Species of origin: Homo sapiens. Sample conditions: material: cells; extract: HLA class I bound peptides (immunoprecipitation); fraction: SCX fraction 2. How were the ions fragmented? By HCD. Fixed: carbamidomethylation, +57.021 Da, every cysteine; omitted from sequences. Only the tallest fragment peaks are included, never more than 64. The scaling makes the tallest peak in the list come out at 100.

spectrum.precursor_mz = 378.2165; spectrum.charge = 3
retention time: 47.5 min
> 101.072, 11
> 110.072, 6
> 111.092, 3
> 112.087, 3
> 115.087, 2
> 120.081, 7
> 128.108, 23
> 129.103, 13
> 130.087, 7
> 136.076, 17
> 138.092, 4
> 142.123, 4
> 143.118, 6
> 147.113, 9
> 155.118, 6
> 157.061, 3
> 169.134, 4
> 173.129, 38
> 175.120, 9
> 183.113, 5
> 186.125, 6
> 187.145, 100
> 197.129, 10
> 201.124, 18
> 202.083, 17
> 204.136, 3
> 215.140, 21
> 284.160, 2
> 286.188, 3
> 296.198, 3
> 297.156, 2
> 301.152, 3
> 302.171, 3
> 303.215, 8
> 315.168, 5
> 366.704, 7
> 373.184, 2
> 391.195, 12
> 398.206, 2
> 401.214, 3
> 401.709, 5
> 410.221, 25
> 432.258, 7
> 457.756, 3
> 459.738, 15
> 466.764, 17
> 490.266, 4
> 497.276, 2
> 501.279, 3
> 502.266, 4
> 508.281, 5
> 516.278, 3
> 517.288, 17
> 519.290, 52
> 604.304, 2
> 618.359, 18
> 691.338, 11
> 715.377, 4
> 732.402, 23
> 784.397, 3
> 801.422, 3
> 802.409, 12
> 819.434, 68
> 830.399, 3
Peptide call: VTLSNVSERK - 99%
Chemical formula: C47H85N15O17
Theoretical neutral mass: 1131.6248 Da
Error: +2.5 ppm
Protein: Integrin alpha-11 (ITGA11, Q9UKX5)
Location: 91-100
Taxon: Homo sapiens
Residues the ladder does not order: none
What each peak is:
immonium R-NH3	112.087
y1-H2O	129.103
y1-NH3	130.087
y1	147.113
a2	173.129
b2-H2O	183.113
TL-CO internal	187.145
TL-H2O internal	197.129
b2	201.124
SN internal	202.083
TL internal	215.140
TLS-H2O internal	284.160
y2-NH3	286.188
b3-H2O	296.198
LSN-H2O internal	297.156
SNV internal	301.152
TLS internal	302.171
y2	303.215
LSN internal	315.168
y6^2	366.704
SER internal	373.184
y7-H2O^2	401.214
y7-NH3^2	401.709
y7^2	410.221
y3	432.258
y8-H2O^2	457.756
y8^2	466.764
b5-H2O	497.276
y4-H2O	501.279
y4-NH3	502.266
y9-H2O^2	508.281
y9^2	517.288
y4	519.290
y5	618.359
y6-NH3	715.377
y6	732.402
y7-H2O	801.422
y7-NH3	802.409
y7	819.434